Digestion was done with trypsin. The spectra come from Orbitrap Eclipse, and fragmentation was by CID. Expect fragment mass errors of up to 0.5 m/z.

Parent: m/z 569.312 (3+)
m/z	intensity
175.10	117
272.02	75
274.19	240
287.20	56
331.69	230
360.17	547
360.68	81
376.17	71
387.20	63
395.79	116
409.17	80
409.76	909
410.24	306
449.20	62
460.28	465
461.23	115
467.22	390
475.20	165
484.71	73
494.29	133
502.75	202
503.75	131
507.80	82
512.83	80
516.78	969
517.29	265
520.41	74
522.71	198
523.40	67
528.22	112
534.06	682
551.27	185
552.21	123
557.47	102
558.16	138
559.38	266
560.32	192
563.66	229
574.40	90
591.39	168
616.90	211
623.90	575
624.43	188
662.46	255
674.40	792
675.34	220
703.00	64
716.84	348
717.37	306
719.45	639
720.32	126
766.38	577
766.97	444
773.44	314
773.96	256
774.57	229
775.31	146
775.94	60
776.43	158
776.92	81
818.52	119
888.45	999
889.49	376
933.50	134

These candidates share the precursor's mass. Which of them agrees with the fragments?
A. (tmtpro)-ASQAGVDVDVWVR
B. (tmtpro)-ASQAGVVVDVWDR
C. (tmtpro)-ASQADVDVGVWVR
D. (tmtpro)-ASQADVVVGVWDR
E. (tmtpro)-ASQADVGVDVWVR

(tmtpro)-ASQAGVDVDVWVR, candidate A. b and y ions matched: 17 for A, 10 for B, 10 for C, 7 for D and 14 for E.

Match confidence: secure, 99%
Explained peaks: y1 175.10; y2 274.19; b1 376.17; y6^2 387.20; b6^2 409.76; y3 460.28; y3 13C 461.23; b7^2 467.22; y8^2 494.29; b8-H2O^2 507.80; b8^2 516.78; y9^2 522.71; y4 559.38; parent-H2O^3 563.66; b9^2 or b3-NH3 574.40; b3 591.39; b10^2 623.90; b4 662.46; y5 674.40; y5 13C 675.34; b11^2 716.84; b5 719.45; b5 13C 720.32; b12^2 766.38; y6 773.44; b6 818.52; y7 888.45; y7 13C 889.49; b7 933.50